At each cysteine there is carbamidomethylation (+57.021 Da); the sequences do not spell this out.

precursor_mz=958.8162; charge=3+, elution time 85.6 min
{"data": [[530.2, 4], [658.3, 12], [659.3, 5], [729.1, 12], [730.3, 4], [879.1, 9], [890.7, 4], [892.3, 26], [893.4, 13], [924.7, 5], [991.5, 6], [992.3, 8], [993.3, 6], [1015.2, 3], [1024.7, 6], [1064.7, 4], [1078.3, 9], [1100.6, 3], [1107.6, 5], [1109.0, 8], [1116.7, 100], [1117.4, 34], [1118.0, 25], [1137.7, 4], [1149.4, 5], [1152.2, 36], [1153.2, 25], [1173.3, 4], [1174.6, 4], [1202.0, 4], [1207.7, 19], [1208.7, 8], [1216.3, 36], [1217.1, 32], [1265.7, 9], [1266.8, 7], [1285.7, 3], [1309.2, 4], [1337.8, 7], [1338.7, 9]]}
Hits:
* SLGSVQAPSYGAR(+10.01)PVSSAASVYAGAGGSGSR(+10.01), 0.99
Modified residues: a heavy SILAC label on R13 and a heavy SILAC label on R31 | Chemical formula: C108[13C]12H192N30[15N]8O43 | Monoisotopic mass: 2873.4171 Da | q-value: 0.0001 | Source protein: Keratin, type I cytoskeletal 18 (KRT18, P05783) | Location: 15-45 | Taxon: Homo sapiens | Residues the ladder does not order: S1-L2, P8-S9, Y10-A12, R13-A18, G26-R31
Interpreted peaks:
y_24++ 1116.7
y_26++ 1216.3
y_25++ 1152.2
y_10+ 892.3
y_10+ iso1 893.4
y_9+ 729.1
y_8+ 658.3
y_12+ 1078.3
y_27++ 1265.7
y_19++ 879.1
b_23++ 1109.0
y_29++ 1337.8
y_22++ 1024.7
y_11+ 991.5
y_13+ 1149.4
y_24-H2O++ 1107.6
y_8+ iso1 659.3
y_9+ iso1 730.3
y_28++ 1309.2
b_24++ 1137.7
b_25++ 1173.3
y_6+ 530.2

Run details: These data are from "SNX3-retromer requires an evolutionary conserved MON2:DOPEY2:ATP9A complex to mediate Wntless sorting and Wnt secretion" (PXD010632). Derived from Homo sapiens. Sample conditions: strain: RPE-1; material: cell lysate; extract: GFP nanotrap immunoprecipitation; silac channels: GFP (light), GFP-SNX3 (medium), GFP-SNX12 (heavy). Digest: trypsin. The spectra come from LTQ Orbitrap Velos, and fragmentation was by CID. Low-resolution MS/MS; allow 0.5 m/z on fragment masses.